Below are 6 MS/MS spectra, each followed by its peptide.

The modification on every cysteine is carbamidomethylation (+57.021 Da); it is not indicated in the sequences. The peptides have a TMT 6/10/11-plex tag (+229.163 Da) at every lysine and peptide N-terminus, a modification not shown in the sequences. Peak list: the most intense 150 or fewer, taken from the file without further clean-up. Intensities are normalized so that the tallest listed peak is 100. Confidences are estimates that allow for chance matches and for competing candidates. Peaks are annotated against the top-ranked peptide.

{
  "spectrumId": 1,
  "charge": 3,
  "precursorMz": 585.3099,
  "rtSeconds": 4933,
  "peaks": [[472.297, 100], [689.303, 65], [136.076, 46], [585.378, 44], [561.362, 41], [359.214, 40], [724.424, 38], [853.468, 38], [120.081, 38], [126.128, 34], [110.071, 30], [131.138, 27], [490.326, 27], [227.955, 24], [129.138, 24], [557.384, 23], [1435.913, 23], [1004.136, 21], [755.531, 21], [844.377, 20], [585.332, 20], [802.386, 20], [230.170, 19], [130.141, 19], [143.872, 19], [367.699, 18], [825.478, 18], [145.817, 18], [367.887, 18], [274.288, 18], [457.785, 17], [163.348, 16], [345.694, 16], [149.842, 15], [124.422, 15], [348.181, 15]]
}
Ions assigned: 689.303 y(5) | 802.386 y(6) | 490.326 b(2) | 561.362 b(3) | 724.424 b(4) | 853.468 b(5) | 825.478 a(5) | 120.081 F immonium | 136.076 Y immonium | 230.170 whole tag | 126.128 tag reporter | 129.138 tag reporter | 130.141 tag reporter | 131.138 tag reporter
Interpretation: IFAYEVLCQPER
Estimated probability: 0.99
Modified residues: only the fixed ones; Mass error: +0.4 ppm; Intensity explained: 45%; Protein's organism: Drosophila melanogaster

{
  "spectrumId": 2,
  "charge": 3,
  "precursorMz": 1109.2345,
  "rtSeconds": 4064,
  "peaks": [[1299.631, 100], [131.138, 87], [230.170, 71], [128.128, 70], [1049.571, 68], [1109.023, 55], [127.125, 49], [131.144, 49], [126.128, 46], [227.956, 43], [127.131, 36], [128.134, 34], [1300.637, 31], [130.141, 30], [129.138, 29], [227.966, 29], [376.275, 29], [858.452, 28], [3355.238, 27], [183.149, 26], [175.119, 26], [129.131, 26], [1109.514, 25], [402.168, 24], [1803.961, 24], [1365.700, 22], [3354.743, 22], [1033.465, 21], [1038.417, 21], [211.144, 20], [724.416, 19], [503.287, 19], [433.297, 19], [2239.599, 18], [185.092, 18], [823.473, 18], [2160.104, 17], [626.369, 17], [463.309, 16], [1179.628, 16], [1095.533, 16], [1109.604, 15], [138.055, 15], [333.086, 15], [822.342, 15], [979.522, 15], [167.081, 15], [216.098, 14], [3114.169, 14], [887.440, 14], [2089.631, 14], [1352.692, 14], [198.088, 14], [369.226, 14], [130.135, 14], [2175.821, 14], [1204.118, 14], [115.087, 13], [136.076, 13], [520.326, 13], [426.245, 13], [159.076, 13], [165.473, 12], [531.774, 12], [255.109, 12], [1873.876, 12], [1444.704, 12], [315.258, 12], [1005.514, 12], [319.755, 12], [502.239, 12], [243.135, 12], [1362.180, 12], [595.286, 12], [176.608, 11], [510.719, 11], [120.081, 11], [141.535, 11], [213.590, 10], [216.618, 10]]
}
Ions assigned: 175.119 y(1) | 369.226 y(3) | 426.245 y(4) | 724.416 y(7) | 823.473 y(8) | 1049.571 y(10) | 1365.700 y(13) | 1803.961 y(17) | 858.452 b(6) | 1005.514 b(7) | 2160.104 y(22)-NH3 | 198.088 int. SGA-H2O | 216.098 int. SGA | 120.081 F immonium | 230.170 whole tag | 126.128 tag reporter | 127.125 tag reporter | 127.131 tag reporter | 128.128 tag reporter | 128.134 tag reporter | 129.131 tag reporter | 129.138 tag reporter | 130.135 tag reporter | 130.141 tag reporter | 131.138 tag reporter | 131.144 tag reporter
Interpretation: VEANTNFGSGASSAPLEVSTQPEVNIAGPPR
Estimated probability: 0.90
Modified residues: only the fixed ones; Mass error: +0.8 ppm; Intensity explained: 45%

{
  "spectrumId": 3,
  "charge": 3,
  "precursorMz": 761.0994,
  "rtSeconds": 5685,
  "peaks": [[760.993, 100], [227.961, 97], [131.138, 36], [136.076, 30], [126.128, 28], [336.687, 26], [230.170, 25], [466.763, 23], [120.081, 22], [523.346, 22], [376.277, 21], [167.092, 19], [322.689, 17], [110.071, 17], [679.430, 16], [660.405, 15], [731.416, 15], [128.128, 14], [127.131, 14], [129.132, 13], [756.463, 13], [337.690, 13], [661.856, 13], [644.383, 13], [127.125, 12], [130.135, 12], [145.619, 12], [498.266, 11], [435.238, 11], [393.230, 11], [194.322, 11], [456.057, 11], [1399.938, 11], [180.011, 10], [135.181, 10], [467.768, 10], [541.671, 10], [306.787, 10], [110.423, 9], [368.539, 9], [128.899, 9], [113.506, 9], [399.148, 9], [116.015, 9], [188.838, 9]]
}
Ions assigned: 376.277 y(1) | 523.346 y(2) | 660.405 y(3) | 644.383 b(4) | 731.416 b(5) | 110.071 H immonium | 120.081 F immonium | 136.076 Y immonium | 230.170 whole tag | 126.128 tag reporter | 127.125 tag reporter | 127.131 tag reporter | 128.128 tag reporter | 129.132 tag reporter | 130.135 tag reporter | 131.138 tag reporter
Interpretation: TDVVSYTVLAELTHFK
Estimated probability: 0.90
Modified residues: only the fixed ones; Mass error: -0.3 ppm; Intensity explained: 37%; Protein's organism: Drosophila melanogaster

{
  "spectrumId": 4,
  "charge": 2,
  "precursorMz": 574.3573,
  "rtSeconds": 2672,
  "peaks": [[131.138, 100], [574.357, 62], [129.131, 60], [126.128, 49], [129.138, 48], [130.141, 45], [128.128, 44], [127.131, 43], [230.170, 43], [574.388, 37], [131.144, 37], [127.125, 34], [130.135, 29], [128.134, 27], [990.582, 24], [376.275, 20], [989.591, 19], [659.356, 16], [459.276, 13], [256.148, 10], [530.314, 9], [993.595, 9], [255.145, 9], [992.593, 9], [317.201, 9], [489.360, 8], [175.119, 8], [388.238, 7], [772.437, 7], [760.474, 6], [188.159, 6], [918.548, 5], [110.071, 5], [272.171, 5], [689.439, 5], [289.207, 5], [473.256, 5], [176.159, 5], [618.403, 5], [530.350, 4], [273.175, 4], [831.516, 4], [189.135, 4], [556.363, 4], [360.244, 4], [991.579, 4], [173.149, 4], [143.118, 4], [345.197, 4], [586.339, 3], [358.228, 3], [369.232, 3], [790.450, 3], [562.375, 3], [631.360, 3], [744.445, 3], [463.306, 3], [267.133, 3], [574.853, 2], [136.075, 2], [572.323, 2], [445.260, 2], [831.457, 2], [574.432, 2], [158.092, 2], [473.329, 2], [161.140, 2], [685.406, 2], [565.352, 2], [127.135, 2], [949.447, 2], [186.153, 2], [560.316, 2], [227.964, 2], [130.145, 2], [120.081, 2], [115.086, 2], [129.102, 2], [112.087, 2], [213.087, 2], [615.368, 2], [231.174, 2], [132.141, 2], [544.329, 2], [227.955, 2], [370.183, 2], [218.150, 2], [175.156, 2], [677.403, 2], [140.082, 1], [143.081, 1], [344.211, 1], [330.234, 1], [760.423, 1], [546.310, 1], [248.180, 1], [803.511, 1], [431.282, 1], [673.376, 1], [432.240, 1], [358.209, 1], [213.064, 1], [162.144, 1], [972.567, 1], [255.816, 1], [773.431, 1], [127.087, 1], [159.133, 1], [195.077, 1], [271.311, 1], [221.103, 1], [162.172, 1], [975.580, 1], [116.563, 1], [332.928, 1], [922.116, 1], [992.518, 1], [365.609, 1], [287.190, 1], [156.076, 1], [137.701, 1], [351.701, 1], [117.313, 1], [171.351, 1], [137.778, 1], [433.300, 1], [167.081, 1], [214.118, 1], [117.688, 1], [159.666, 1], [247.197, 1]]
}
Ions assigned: 376.275 y(1) | 489.360 y(2) | 618.403 y(3) | 689.439 y(4) | 760.474 y(5) | 831.516 y(6) | 317.201 b(1) | 388.238 b(2) | 459.276 b(3) | 530.314 b(4) | 659.356 b(5) | 772.437 b(6) | 289.207 a(1) | 360.244 a(2) | 431.282 a(3) | 631.360 a(5) | 744.445 a(6) | 565.352 p-H2O^2 | 574.357 p^2 | 214.118 int. AAA | 230.170 whole tag | 126.128 tag reporter | 127.125 tag reporter | 127.131 tag reporter | 127.135 tag reporter | 128.128 tag reporter | 128.134 tag reporter | 129.131 tag reporter | 129.138 tag reporter | 130.135 tag reporter | 130.141 tag reporter | 130.145 tag reporter | 131.138 tag reporter | 131.144 tag reporter | 132.141 tag reporter iso1 | 231.174 whole tag iso1
Interpretation: SAAAELK
Estimated probability: 0.99
Modified residues: only the fixed ones; Mass error: -1.2 ppm; Intensity explained: 71%

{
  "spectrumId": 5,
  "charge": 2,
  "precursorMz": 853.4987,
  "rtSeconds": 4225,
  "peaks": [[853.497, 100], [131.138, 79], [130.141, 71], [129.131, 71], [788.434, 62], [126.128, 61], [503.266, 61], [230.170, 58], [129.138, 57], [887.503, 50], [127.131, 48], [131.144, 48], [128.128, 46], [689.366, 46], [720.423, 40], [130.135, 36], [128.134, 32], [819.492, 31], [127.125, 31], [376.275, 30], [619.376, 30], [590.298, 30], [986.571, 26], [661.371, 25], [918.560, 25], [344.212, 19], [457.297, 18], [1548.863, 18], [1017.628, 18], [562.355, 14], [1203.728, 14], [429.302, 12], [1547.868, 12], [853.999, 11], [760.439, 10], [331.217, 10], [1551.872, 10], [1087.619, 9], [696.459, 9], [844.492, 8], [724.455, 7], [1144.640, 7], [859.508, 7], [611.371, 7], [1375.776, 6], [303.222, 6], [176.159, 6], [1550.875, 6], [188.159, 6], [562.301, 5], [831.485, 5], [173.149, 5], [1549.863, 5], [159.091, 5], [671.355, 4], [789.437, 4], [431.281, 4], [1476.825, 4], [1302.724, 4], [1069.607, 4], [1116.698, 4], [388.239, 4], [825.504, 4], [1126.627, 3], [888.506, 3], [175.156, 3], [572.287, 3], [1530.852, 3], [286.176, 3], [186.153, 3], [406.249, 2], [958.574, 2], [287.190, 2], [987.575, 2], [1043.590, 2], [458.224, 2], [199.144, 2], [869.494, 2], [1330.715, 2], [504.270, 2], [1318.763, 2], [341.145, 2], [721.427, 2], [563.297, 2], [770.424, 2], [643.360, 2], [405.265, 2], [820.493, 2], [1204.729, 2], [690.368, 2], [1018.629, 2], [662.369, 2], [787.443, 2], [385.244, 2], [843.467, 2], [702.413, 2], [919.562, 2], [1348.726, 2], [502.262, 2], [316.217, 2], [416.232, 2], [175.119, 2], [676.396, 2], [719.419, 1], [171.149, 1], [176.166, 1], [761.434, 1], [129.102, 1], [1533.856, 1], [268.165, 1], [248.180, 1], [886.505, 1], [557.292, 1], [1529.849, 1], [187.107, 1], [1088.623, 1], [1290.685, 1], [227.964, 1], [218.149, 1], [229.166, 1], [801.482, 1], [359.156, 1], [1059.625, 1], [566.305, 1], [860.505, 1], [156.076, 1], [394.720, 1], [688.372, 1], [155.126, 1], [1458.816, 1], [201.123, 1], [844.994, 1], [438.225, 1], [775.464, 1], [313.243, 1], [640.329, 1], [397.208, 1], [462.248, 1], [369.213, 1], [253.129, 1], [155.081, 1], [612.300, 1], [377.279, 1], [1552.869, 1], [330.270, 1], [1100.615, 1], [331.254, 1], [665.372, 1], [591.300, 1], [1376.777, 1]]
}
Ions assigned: 376.275 y(1) | 562.355 y(2) | 619.376 y(3) | 720.423 y(4) | 819.492 y(5) | 918.560 y(6) | 1017.628 y(7) | 1116.698 y(8) | 1203.728 y(9) | 1318.763 y(10) | 1375.776 y(11) | 331.217 b(1) | 388.239 b(2) | 503.266 b(3) | 590.298 b(4) | 689.366 b(5) | 788.434 b(6) | 887.503 b(7) | 986.571 b(8) | 1087.619 b(9) | 1144.640 b(10) | 1330.715 b(11) | 702.413 y(4)-H2O | 801.482 y(5)-H2O | 572.287 b(4)-H2O | 671.355 b(5)-H2O | 770.424 b(6)-H2O | 869.494 b(7)-H2O | 1069.607 b(9)-H2O | 1126.627 b(10)-H2O | 303.222 a(1) | 562.301 a(4) | 661.371 a(5) | 760.439 a(6) | 859.508 a(7) | 958.574 a(8) | 1059.625 a(9) | 1302.724 a(11) | 844.492 p-H2O^2 | 853.497 p^2 | 171.149 int. VV-CO | 187.107 int. SV | 199.144 int. VV | 201.123 int. VT | 268.165 int. SVV-H2O | 286.176 int. SVV | 359.156 int. GDSV | 385.244 int. SVVV | 159.091 W immonium | 230.170 whole tag | 126.128 tag reporter | 127.125 tag reporter | 127.131 tag reporter | 128.128 tag reporter | 128.134 tag reporter | 129.131 tag reporter | 129.138 tag reporter | 130.135 tag reporter | 130.141 tag reporter | 131.138 tag reporter | 131.144 tag reporter | 377.279 y(1) iso1 | 504.270 b(3) iso1 | 591.300 b(4) iso1 | 662.369 a(5) iso1 | 690.368 b(5) iso1 | 721.427 y(4) iso1 | 789.437 b(6) iso1 | 820.493 y(5) iso1 | 844.994 p-H2O^2 iso1 | 853.999 p^2 iso1 | 860.505 a(7) iso1 | 888.506 b(7) iso1 | 919.562 y(6) iso1 | 987.575 b(8) iso1 | 1018.629 y(7) iso1 | 1088.623 b(9) iso1 | 1204.729 y(9) iso1 | 1376.777 y(11) iso1
Interpretation: TGDSVVVVTGWK
Estimated probability: 0.99
Modified residues: only the fixed ones; Mass error: +0.7 ppm; Intensity explained: 86%; Protein's organism: Drosophila melanogaster

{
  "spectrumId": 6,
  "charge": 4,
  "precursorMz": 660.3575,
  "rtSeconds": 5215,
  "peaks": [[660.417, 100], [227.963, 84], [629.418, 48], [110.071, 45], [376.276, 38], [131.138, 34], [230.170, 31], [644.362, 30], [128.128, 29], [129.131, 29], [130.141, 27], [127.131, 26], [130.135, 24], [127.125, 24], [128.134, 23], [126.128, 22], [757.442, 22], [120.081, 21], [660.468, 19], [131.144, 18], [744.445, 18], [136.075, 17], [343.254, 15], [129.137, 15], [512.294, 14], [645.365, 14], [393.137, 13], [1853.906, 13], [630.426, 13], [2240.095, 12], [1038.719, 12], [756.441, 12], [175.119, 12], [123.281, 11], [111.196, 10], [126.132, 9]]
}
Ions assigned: 376.276 y(1) | 629.418 y(4) | 744.445 y(5) | 512.294 y(8)^2 | 343.254 b(1) | 644.362 b(3) | 757.442 b(4) | 110.071 H immonium | 230.170 whole tag | 126.128 tag reporter | 126.132 tag reporter | 127.125 tag reporter | 127.131 tag reporter | 128.128 tag reporter | 128.134 tag reporter | 129.131 tag reporter | 129.137 tag reporter | 130.135 tag reporter | 130.141 tag reporter | 131.138 tag reporter | 131.144 tag reporter | 630.426 y(4) iso1 | 645.365 b(3) iso1
Interpretation: LWDLASDQVMQVAAHDGPVK
Estimated probability: 0.90
Modified residues: only the fixed ones; Mass error: +0.7 ppm; Intensity explained: 63%; Protein's organism: Drosophila melanogaster

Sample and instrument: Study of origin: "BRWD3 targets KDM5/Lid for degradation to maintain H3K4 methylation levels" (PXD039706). This sample is of Drosophila melanogaster origin. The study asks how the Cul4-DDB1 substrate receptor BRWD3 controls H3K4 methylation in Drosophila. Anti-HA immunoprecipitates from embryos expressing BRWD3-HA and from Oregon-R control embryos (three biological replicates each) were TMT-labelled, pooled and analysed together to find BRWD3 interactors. Sample details: material: embryos; time: 18-24 h after egg laying; extract: anti-HA immunoprecipitation; mixed conditions: BRWD3-HA IP and Oregon-R control IP, 3 replicates each. The digestion used trypsin. Acquired on Orbitrap Fusion with HCD.